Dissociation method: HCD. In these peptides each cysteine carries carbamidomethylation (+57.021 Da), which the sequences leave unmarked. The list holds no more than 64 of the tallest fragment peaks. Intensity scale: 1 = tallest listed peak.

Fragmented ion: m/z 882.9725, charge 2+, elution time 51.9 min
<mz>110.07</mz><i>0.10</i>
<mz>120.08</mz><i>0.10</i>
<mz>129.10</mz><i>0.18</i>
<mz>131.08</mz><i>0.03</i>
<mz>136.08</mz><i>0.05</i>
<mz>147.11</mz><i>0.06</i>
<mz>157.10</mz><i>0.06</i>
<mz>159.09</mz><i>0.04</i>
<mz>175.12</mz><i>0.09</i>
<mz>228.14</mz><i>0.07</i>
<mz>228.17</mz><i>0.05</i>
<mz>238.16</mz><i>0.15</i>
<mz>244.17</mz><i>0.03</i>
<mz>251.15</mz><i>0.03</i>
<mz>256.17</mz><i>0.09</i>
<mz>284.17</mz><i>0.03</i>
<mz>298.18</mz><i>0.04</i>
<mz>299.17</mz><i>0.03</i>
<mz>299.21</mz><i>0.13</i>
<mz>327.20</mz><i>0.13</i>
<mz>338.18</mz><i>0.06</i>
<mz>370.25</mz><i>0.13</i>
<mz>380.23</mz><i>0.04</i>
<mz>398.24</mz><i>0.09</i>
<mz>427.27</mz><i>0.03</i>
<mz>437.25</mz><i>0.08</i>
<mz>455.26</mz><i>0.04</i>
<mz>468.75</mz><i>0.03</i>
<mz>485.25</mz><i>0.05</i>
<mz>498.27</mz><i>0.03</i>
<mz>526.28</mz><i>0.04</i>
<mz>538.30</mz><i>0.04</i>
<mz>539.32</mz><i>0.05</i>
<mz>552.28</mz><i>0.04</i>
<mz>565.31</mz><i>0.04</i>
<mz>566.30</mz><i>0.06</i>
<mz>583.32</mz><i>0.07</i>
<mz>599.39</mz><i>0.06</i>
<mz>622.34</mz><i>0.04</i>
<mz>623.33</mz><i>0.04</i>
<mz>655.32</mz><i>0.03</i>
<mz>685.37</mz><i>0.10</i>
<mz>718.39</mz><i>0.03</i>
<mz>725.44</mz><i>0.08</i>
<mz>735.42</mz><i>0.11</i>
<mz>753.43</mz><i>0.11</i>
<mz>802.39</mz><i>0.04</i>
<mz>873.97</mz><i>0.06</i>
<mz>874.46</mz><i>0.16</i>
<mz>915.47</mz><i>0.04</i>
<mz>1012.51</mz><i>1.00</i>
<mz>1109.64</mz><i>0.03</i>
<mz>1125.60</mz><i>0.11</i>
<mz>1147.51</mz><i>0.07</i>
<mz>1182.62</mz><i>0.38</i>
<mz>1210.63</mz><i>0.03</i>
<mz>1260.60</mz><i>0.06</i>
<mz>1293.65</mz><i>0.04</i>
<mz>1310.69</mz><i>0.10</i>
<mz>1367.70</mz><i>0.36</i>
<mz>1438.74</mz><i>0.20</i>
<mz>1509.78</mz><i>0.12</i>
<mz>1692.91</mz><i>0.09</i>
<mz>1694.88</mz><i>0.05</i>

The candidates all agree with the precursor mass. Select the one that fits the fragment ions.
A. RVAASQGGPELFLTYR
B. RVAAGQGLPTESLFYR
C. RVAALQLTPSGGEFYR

B
Series b and y, matched ions: 5 for A, 12 for B and 7 for C.

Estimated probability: 90%
Annotated peaks: y1 = 175.12; y2 = 338.18; y3 = 485.25; y5 = 685.37; y7 = 915.47; y8 = 1012.51; y9 = 1125.60; y10 = 1182.62; y11 = 1310.69; y12 = 1367.70; y13 = 1438.74; y14 = 1509.78; y11-NH3 = 1293.65; b7-H2O = 622.34; b7-NH3 = 623.33; parent-H2O++ = 873.97; parent-NH3++ = 874.46; int. QGL = 299.17; Imm-F = 120.08; Imm-Y = 136.08